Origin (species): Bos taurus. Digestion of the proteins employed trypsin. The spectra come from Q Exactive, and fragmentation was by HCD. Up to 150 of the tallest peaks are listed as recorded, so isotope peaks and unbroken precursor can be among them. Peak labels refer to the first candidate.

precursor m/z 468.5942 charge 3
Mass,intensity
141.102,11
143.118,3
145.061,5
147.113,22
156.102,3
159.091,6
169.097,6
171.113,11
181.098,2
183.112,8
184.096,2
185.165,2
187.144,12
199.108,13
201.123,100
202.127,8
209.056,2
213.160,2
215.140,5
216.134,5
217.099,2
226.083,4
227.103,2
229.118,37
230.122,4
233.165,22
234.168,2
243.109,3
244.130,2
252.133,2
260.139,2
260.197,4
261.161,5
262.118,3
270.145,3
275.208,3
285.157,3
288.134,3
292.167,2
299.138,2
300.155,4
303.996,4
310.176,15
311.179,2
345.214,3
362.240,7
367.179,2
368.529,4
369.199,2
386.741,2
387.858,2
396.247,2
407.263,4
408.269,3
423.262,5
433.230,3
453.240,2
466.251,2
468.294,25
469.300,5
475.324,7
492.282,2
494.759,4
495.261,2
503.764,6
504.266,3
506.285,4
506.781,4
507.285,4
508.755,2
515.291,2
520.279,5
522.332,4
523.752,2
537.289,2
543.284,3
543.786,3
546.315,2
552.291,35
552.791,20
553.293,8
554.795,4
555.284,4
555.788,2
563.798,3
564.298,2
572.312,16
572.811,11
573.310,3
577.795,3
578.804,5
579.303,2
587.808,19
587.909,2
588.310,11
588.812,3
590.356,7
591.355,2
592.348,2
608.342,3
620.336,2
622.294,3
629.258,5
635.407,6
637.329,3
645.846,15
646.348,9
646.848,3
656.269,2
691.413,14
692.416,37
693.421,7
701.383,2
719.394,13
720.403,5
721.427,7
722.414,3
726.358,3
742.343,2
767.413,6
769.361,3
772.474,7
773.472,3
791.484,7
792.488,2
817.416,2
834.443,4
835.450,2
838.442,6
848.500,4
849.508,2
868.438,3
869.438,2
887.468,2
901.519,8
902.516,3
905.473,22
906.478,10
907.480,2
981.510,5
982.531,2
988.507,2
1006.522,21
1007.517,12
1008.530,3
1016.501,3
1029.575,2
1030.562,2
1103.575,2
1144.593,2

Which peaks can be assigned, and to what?
147.11	y1
310.18	y2
423.26	y3
522.33	y4
635.41	y5
772.47	y6
386.74	y6^2
901.52	y7
1029.58	y8
515.29	y8^2
572.31	y9^2
645.85	y10^2
261.16	b2
769.36	b6
981.51	b8
292.17	y2-H2O
506.29	y8-H2O^2
506.78	y8-NH3^2
563.80	y9-NH3^2
637.33	y10-NH3^2
620.34	b10-H2O^2
233.17	a2
234.17	a2+i
311.18	y2+i
507.29	y8-NH3^2+i
564.30	y9-NH3^2+i
572.81	y9^2+i
573.31	y9^2+2i
646.35	y10^2+i
646.85	y10^2+2i
773.47	y6+i
902.52	y7+i

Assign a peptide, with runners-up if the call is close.
LFNQEHLVIYK - secure, 99%
Likely also present: DLAPTWEDLSKK, charge 3, m/z 468.25; its peaks: b2 229.12, y2 275.21, b3 300.16, y3 362.24, y4 475.32, y5 590.36, y6 719.39, y7 905.47, y8 1006.52, y9 1103.58